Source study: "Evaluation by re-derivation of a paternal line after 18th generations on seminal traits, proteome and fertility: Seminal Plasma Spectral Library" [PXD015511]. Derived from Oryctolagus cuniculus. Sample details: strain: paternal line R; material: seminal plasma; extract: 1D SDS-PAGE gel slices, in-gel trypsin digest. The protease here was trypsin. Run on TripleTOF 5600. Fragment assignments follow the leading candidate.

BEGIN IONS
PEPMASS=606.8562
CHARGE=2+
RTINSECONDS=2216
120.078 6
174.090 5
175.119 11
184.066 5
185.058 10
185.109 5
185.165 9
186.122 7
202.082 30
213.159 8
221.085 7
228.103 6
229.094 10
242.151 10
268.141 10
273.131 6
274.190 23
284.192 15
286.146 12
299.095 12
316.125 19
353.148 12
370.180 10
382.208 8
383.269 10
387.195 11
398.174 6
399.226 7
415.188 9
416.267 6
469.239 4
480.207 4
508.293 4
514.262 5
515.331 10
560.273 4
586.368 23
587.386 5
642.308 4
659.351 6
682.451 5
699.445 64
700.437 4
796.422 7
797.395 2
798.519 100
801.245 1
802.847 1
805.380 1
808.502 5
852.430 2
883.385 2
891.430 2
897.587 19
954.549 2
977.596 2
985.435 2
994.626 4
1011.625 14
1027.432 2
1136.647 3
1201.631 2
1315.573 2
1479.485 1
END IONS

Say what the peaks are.
174.090: a2; 175.119: y1; 185.058: b2-17; 185.165: internal-VI-28; 202.082: b2; 213.159: internal-VI; 229.094: internal-NN; 242.151: internal-LQ; 299.095: b3-17; 316.125: b3; 514.262: b5; 515.331: y4; 586.368: y5; 699.445: y6; 798.519: y7; 897.587: y8; 1011.625: y9

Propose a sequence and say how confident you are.
SNNVVIAVLQR
Confidence: near certain, 99%

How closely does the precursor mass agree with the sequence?
A theoretical m/z of 606.8566 puts the error at -0.6 ppm.

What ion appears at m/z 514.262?
The peak at m/z 514.262 belongs to b5, i.e. the first 5 residues (SNNVV), charge 1+.